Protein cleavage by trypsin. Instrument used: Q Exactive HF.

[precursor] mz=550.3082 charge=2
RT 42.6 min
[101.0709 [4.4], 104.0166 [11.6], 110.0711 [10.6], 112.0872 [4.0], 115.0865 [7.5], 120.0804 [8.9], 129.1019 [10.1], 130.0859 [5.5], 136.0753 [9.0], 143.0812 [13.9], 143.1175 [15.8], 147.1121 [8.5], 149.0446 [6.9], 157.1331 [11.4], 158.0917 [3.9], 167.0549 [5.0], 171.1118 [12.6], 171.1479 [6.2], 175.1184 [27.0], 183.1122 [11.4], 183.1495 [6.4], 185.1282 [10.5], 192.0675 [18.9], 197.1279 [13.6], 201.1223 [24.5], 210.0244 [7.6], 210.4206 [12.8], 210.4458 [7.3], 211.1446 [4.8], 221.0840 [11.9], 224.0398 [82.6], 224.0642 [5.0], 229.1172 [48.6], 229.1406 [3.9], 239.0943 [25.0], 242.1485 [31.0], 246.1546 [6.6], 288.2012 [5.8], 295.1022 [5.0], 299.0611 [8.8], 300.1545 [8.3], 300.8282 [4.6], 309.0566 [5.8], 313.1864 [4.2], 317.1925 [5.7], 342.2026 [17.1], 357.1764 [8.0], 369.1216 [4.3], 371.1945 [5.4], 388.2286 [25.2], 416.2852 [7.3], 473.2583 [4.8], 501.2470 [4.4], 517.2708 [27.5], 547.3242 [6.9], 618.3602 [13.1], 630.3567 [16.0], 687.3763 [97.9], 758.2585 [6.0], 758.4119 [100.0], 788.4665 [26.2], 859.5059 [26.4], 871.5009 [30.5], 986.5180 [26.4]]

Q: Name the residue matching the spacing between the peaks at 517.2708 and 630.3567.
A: The separation is 113.0859, consistent with leucine or isoleucine (L/I) at residue mass 113.0841.

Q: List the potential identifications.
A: IDIAGLEAAAR, 98%

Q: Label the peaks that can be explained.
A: 758.4119 is y8, 687.3763 is y7, 229.1172 is b2, 242.1485 is internal IAG, 871.5009 is y9, 517.2708 is y5, 175.1184 is y1, 986.5180 is y10, 388.2286 is y4, 201.1223 is a2, 342.2026 is b3, 630.3567 is y6, 143.1175 is internal GL-CO, 143.0812 is internal AA, 171.1118 is internal GL, 157.1331 is internal IA-CO, 185.1282 is internal IA, 300.1545 is internal DIA, 357.1764 is internal DIAG, 115.0865 is internal AA-CO, 246.1546 is y2, 317.1925 is y3, 371.1945 is y8-NH3++, 112.0872 is imm(R-NH3), 158.0917 is y1-NH3

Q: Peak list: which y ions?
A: y1, y2, y3, y4, y5, y6, y7, y8, y9 and y10.